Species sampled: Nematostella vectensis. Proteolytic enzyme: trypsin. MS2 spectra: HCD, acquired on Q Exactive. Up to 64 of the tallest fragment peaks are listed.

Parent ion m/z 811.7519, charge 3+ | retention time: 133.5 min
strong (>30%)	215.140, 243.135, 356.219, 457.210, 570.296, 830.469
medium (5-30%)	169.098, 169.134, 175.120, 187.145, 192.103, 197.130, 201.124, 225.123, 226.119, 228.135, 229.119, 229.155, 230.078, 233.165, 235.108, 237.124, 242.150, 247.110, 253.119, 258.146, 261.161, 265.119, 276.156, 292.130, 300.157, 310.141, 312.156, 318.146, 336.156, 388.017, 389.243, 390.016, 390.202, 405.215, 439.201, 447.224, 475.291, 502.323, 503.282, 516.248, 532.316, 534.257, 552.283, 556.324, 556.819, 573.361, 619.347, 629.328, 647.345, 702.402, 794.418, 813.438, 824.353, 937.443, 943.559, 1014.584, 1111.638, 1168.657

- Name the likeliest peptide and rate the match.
  YTAMELDLVDNGPAIQEALLEK (0.99)

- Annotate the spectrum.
  226.119 = GPA internal | 237.124 = a2 | 247.110 = b2-H2O | 258.146 = y2-H2O | 265.119 = b2 | 276.156 = y2 | 318.146 = b3-H2O | 336.156 = b3 | 356.219 = LLE internal | 389.243 = y3 | 502.323 = y4 | 556.324 = y10²⁺ | 573.361 = y5 | 702.402 = y6 | 813.438 = y7-NH3 | 824.353 = b7 | 830.469 = y7 | 937.443 = b8 | 943.559 = y8 | 1014.584 = y9 | 1111.638 = y10 | 1168.657 = y11

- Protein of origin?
  thioredoxin-disulfide reductase (NADPH) (NEMVEDRAFT_v1g188544, A7SDH7), residues 45 to 66.

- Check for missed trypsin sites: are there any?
  The peptide contains none.

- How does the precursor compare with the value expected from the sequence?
  +8.0 ppm, based on a calculated m/z of 811.7454.